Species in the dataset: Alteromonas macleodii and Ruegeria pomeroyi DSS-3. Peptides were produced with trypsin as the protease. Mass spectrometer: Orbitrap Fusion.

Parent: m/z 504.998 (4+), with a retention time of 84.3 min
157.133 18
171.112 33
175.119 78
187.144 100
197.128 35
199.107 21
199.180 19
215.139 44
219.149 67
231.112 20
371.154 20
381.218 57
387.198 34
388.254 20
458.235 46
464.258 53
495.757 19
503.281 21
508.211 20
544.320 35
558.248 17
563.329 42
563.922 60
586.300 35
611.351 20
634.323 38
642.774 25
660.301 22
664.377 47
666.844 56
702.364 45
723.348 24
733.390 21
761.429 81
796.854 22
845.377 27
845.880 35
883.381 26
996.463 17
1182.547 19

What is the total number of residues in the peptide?
17 residues long.

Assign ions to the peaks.
| m/z | ion |
|---|---|
| 175.12 | y1 +R |
| 387.20 | y3 +PD |
| 458.24 | y4 +A |
| 723.35 | y6 +HQ |
| 883.38 | y7 +C(cam) |
| 996.46 | y8 +L |
| 1182.55 | y9 +W |
| 660.30 | y10 2+ +H |
| 796.85 | y13 2+ +GTD |
| 845.38 | y14 2+ +P |
| 563.92 | y14 3+ |
| 215.14 | b2 +IT |
| 197.13 | b2-H2O |
| 187.14 | a2 |
| 371.15 | int PGTD |
| 508.21 | int PGTDH |
| 845.88 | y14 2+ isotope |

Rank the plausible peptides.
  ITIPGTDHWLC(cam)HQAPDR: secure, 99%
Probable second peptide in the scan: FVPTVFAAR/2 at m/z 504.29, with y4 464.26, y5 563.33, y6 664.38, y7 761.43